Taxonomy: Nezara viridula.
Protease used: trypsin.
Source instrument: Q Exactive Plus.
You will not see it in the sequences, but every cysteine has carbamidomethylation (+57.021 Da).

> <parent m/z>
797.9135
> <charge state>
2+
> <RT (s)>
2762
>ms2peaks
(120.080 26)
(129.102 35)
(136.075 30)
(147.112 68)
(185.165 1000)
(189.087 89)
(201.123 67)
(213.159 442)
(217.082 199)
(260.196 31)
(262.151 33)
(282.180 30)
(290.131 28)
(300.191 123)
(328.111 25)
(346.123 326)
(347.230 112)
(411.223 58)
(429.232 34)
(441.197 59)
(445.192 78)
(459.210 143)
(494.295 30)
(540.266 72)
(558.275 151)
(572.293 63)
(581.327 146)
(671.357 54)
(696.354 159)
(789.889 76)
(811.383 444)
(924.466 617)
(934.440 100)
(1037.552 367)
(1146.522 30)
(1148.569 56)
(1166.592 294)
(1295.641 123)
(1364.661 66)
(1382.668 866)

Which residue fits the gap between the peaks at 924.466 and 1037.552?
The interval measures 113.086 and matches leucine or isoleucine (L/I), residue mass 113.084.

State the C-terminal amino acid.
K = lysine.

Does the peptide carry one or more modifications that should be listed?
No, none.

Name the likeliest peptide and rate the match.
VISEEILDDSFSLK
P(correct): 99%
Competing matches: none

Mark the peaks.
[(120.080, "immonium F"), (129.102, "y(1)-H2O"), (147.112, "y(1)"), (185.165, "a(2)"), (189.087, "internal SE-CO"), (201.123, "internal IS"), (213.159, "b(2)"), (217.082, "internal SE"), (260.196, "y(2)"), (282.180, "b(3)-H2O"), (300.191, "b(3)"), (328.111, "internal SEE-H2O"), (346.123, "internal SEE"), (347.230, "y(3)"), (411.223, "b(4)-H2O"), (429.232, "b(4)"), (459.210, "internal ISEE"), (494.295, "y(4)"), (540.266, "b(5)-H2O"), (558.275, "b(5)"), (581.327, "y(5)"), (671.357, "b(6)"), (696.354, "y(6)"), (811.383, "y(7)"), (924.466, "y(8)"), (1037.552, "y(9)"), (1148.569, "y(10)-H2O"), (1166.592, "y(10)"), (1295.641, "y(11)"), (1364.661, "y(12)-H2O"), (1382.668, "y(12)")]

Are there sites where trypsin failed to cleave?
No, none.

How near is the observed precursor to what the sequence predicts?
Using the theoretical m/z of 797.9142, one obtains an error of -0.8 ppm.